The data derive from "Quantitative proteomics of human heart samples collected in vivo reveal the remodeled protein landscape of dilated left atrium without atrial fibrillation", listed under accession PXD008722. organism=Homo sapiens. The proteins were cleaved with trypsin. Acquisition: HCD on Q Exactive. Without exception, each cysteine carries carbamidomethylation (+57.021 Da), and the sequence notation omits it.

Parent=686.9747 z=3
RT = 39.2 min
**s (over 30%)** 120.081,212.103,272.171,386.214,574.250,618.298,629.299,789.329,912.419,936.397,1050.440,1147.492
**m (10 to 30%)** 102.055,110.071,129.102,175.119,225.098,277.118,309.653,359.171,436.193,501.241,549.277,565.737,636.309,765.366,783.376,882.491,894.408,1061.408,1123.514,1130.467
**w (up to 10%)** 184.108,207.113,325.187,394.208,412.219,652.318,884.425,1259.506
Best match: HSPNLSFEPNFCQDNPR
Posterior probability: 99%
Close rivals: none
Theoretical neutral mass: 2057.9014 Da; Mass error: +0.4 ppm; Explained intensity: 93%; Source protein: Myopalladin (MYPN, Q86TC9); Location: 107-123; Taxon: Homo sapiens; Observed mass: 2057.902 Da
Fragment annotation:
| m/z | ion |
|---|---|
| 102.055 | E immonium |
| 110.071 | H immonium |
| 120.081 | F immonium |
| 175.119 | y1 |
| 184.108 | int. PN-CO |
| 212.103 | int. PN |
| 225.098 | b2 |
| 272.171 | y2 |
| 277.118 | int. FE |
| 309.653 | b6-H2O^2+ |
| 325.187 | int. PNL |
| 359.171 | int. PNF |
| 386.214 | y3 |
| 412.219 | int. SPNL |
| 436.193 | b4 |
| 501.241 | y4 |
| 549.277 | b5 |
| 565.737 | y9-NH3^2+ |
| 574.250 | y9^2+ |
| 618.298 | b6-H2O |
| 629.299 | y5 |
| 636.309 | b6 |
| 765.366 | b7-H2O |
| 783.376 | b7 |
| 789.329 | y6 |
| 884.425 | a8 |
| 894.408 | b8-H2O |
| 912.419 | b8 |
| 936.397 | y7 |
| 1050.440 | y8 |
| 1123.514 | b10 |
| 1130.467 | y9-NH3 |
| 1147.492 | y9 |
| 1259.506 | y10-NH3 |